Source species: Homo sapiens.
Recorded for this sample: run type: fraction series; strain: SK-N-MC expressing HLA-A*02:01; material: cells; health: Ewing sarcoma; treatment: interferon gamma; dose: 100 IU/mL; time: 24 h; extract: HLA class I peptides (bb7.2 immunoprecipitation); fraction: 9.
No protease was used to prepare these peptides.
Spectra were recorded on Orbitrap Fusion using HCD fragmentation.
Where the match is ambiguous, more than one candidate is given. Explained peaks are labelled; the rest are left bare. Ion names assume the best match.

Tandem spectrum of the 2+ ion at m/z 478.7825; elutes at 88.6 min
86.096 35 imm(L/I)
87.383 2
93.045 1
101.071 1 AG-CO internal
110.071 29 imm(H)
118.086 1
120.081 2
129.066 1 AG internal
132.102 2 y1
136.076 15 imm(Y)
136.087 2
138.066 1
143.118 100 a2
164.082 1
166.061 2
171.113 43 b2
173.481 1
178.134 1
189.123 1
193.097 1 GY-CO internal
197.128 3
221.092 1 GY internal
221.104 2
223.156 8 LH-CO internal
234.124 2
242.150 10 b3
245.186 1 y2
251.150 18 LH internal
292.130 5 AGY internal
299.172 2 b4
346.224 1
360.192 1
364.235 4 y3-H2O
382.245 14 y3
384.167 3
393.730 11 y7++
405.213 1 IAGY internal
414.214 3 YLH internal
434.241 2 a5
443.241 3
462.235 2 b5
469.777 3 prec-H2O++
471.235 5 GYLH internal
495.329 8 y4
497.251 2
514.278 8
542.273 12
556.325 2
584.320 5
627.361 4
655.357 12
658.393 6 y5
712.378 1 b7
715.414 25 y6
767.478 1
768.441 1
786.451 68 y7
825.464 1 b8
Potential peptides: {"GIAGYLHLL": 0.99}
Chemical formula: C46H73N11O11
Backbone bonds with an ion: 7 of 8
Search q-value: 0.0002
From protein: U3 small nucleolar RNA-associated protein 18 homolog (UTP18, Q9Y5J1)
Precursor neutral mass: 955.550 Da